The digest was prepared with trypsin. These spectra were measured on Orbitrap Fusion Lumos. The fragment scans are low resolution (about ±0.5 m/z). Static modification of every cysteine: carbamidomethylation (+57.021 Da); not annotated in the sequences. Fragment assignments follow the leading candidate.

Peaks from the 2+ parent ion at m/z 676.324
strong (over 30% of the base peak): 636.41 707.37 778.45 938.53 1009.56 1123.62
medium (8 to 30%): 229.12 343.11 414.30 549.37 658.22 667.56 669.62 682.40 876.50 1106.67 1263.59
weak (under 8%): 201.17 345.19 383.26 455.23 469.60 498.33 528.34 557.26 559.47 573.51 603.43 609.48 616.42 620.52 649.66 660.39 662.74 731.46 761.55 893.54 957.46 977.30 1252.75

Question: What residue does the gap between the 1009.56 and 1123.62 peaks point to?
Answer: The gap comes to 114.06. The residue that fits is asparagine (N), residue mass 114.04.

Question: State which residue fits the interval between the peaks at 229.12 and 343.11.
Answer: The distance between the peaks is 113.99, which fits the residue mass of asparagine (N), 114.04.

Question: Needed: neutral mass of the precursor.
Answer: Taking the proton mass 1.00728 off the m/z and then multiplying by 2 gives 1350.633 Da.

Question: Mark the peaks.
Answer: 345.19 = y3 +AVR; 549.37 = y5 +GF; 636.41 = y6 +S; 707.37 = y7 +A; 778.45 = y8 +A; 938.53 = y9 +C; 1009.56 = y10 +A; 1123.62 = y11 +N; 1252.75 = y12 +E; 229.12 = b2 +VE; 343.11 = b3 +N; 414.30 = b4 +A; 761.55 = y8-NH3; 557.26 = b5-NH3; 201.17 = a2; 667.56 = precursor-H2O++

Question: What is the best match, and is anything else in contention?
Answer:
- VENACAASGFAVR (0.99)

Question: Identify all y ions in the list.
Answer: y3, y5, y6, y7, y8, y9, y10, y11 and y12.

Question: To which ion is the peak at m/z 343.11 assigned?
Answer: At m/z 343.11 the ion is b3, which denotes the first 3 residues (VEN), charge 1+.